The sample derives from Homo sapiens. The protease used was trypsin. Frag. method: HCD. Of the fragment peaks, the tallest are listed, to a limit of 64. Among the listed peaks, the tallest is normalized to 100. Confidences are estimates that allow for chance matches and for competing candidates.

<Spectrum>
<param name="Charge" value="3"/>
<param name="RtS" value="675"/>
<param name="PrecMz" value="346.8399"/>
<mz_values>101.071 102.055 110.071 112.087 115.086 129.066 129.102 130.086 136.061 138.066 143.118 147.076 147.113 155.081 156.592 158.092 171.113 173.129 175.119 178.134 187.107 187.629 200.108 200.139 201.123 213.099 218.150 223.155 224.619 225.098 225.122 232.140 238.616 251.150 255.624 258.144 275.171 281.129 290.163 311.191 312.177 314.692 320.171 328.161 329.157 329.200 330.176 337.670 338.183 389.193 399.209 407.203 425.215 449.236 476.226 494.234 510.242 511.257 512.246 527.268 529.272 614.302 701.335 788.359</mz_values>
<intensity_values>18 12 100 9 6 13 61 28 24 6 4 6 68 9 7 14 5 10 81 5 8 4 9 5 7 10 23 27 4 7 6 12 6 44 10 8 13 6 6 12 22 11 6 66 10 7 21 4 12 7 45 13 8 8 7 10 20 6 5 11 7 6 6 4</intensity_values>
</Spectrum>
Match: HLSSSQSHR (confidence 0.99)
Modifications: none
Chemical formula: C41H67N17O15
Calculated monoisotopic mass: 1037.5003 Da
Matched intensity: 49%
Measured neutral mass: 1037.498 Da
Order not fixed by the main ion series: H1-L2
Annotation: 101.07 is immonium Q, 110.07 is immonium H, 112.09 is immonium R-NH3, 156.59 is y2++, 158.09 is y1-NH3, 173.13 is internal LS-CO, 175.12 is y1, 200.11 is y3++, 201.12 is internal LS, 223.16 is a2, 225.10 is internal SH, 251.15 is b2, 255.62 is y4-NH3++, 312.18 is y2, 320.17 is b3-H2O, 338.18 is b3, 399.21 is y3, 407.20 is b4-H2O, 425.22 is b4, 494.23 is b5-H2O, 510.24 is y4-NH3, 512.25 is b5, 527.27 is y4, 614.30 is y5, 701.34 is y6, 788.36 is y7